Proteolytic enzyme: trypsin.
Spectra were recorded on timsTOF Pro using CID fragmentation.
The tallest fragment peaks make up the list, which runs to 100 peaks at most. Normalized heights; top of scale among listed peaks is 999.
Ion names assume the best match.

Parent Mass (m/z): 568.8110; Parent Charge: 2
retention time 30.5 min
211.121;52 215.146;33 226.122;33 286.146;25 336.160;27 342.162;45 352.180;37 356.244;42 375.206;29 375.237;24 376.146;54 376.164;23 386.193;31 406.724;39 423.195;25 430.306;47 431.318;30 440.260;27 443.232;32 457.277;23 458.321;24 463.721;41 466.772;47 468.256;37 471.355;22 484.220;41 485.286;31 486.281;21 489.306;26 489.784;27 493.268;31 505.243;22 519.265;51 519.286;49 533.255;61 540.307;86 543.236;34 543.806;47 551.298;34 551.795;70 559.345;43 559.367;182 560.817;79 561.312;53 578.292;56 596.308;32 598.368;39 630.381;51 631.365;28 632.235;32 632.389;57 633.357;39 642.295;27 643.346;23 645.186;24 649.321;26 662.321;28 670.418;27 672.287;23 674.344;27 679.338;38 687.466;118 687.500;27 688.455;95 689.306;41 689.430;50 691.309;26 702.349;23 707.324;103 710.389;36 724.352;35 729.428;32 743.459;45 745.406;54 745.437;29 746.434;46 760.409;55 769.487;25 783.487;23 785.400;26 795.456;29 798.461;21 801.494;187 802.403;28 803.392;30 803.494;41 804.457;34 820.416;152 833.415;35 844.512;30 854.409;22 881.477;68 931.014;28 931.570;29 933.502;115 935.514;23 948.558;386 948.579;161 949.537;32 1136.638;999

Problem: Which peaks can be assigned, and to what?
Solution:
430.306  y(4)
559.345  y(5)
801.494  y(7)
948.558  y(8)
540.307  y(9)++
578.292  b(5)
707.324  b(6)
820.416  b(7)
933.502  b(8)
670.418  y(6)-NH3
783.487  y(7)-H2O
689.306  b(6)-H2O
802.403  b(7)-H2O
803.392  b(7)-NH3
519.265  internal FNKE

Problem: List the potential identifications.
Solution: GMFNKELIGK
Confidence: 99%
Close rivals: nothing close

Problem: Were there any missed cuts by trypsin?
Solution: 1, namely after K5.

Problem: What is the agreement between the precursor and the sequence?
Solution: The error is +1.3 ppm relative to the theoretical m/z of 568.8103.

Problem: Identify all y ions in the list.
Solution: y4, y5, y7, y8 and y9.